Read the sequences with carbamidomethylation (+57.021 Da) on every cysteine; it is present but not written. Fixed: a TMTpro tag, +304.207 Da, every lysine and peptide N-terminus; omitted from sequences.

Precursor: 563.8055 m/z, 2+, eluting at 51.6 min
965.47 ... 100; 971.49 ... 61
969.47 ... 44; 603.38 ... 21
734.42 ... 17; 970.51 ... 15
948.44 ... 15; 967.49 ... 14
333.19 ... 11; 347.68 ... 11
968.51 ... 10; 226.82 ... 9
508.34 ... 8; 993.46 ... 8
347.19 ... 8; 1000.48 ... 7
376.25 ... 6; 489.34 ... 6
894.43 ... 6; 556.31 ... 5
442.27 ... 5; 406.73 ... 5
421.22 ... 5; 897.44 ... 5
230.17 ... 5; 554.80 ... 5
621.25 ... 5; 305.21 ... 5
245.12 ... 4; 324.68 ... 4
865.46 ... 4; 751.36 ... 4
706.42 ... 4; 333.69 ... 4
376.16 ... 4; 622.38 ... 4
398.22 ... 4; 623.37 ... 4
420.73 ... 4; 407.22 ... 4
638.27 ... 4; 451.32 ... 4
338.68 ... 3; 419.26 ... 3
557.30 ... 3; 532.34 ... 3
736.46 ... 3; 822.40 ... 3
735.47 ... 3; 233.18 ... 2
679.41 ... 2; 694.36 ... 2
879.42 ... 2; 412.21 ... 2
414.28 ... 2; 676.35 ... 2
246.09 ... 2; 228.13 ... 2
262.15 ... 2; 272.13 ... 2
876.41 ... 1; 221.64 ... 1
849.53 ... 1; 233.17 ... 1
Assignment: AINMMSR
Confidence: 99%
Molecular formula: C40[13C]7H84N12[15N]2O13S2
Theoretical neutral mass: 1125.5959 Da
Precursor mass error: +0.5 ppm
Backbone bonds with an ion: 5 of 6
Assignments:
965.47 ... 100 <?>; 971.49 ... 61 <?>
969.47 ... 44 <?>; 603.38 ... 21 <b3>
734.42 ... 17 <b4>; 970.51 ... 15 <?>
948.44 ... 15 <?>; 967.49 ... 14 <?>
333.19 ... 11 <?>; 347.68 ... 11 <?>
968.51 ... 10 <?>; 226.82 ... 9 <?>
508.34 ... 8 <?>; 993.46 ... 8 <?>
347.19 ... 8 <?>; 1000.48 ... 7 <?>
376.25 ... 6 <b1>; 489.34 ... 6 <b2>
894.43 ... 6 <?>; 556.31 ... 5 <?>
442.27 ... 5 <?>; 406.73 ... 5 <?>
421.22 ... 5 <?>; 897.44 ... 5 <?>
230.17 ... 5 <?>; 554.80 ... 5 <precursor-H2O^2>
621.25 ... 5 <y5-NH3>; 305.21 ... 5 <intact tag>
245.12 ... 4 <y2-NH3>; 324.68 ... 4 <?>
865.46 ... 4 <b5>; 751.36 ... 4 <y6>
706.42 ... 4 <a4>; 333.69 ... 4 <?>
376.16 ... 4 <y3-NH3>; 622.38 ... 4 <?>
398.22 ... 4 <?>; 623.37 ... 4 <?>
420.73 ... 4 <?>; 407.22 ... 4 <?>
638.27 ... 4 <y5>; 451.32 ... 4 <?>
338.68 ... 3 <?>; 419.26 ... 3 <?>
557.30 ... 3 <?>; 532.34 ... 3 <?>
736.46 ... 3 <?>; 822.40 ... 3 <?>
735.47 ... 3 <?>; 233.18 ... 2 <?>
679.41 ... 2 <?>; 694.36 ... 2 <?>
879.42 ... 2 <?>; 412.21 ... 2 <?>
414.28 ... 2 <?>; 676.35 ... 2 <?>
246.09 ... 2 <?>; 228.13 ... 2 <?>
262.15 ... 2 <y2>; 272.13 ... 2 <?>
876.41 ... 1 <?>; 221.64 ... 1 <?>
849.53 ... 1 <?>; 233.17 ... 1 <?>

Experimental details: Peptides were produced with trypsin as the protease. Note that the instrument was Orbitrap Fusion Lumos.